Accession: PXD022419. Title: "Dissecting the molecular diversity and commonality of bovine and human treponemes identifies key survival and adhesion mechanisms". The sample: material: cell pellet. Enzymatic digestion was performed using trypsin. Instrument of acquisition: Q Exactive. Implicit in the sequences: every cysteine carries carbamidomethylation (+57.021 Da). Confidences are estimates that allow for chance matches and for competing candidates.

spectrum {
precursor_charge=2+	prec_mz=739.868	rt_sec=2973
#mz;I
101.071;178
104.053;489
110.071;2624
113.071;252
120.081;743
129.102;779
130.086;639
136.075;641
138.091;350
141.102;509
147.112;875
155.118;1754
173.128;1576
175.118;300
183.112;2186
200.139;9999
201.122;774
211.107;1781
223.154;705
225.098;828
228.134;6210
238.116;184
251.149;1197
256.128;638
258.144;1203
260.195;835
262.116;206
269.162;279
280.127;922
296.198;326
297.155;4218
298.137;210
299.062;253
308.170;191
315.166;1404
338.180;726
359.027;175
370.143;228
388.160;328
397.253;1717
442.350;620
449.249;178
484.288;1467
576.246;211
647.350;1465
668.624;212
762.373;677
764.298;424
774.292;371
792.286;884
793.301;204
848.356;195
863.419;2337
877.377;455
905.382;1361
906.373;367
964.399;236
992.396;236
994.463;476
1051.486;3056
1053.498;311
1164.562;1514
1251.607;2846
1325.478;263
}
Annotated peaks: 147.112 = y1, 260.195 = y2, 397.253 = y3, 484.288 = y4, 647.350 = y5, 762.373 = y6, 863.419 = y7, 994.463 = y8, 1051.486 = y9, 1164.562 = y10, 1251.607 = y11, 228.134 = b2, 315.166 = b3, 129.102 = y1-H2O, 130.086 = y1-NH3, 211.107 = b2-NH3, 297.155 = b3-H2O, 298.137 = b3-NH3, 200.139 = a2, 173.128 = internal LS-CO, 183.112 = internal LS-H2O, 201.122 = internal LS, 223.154 = internal HL-CO, 225.098 = internal SH, 251.149 = internal HL, 258.144 = internal SLG, 338.180 = internal SHL, 388.160 = internal YSH, 104.053 = M immonium, 110.071 = H immonium, 136.075 = Y immonium
ID: NLSLGMTDYSHLK (prob. 99%)
Modified residues: none; Calculated mass: 1477.7235 Da; Backbone bonds with an ion: 11 of 12; From protein: DNA-directed RNA polymerase subunit alpha (rpoA, A0AA87THD9); Position in protein: 324-336; Precursor neutral mass: 1477.721 Da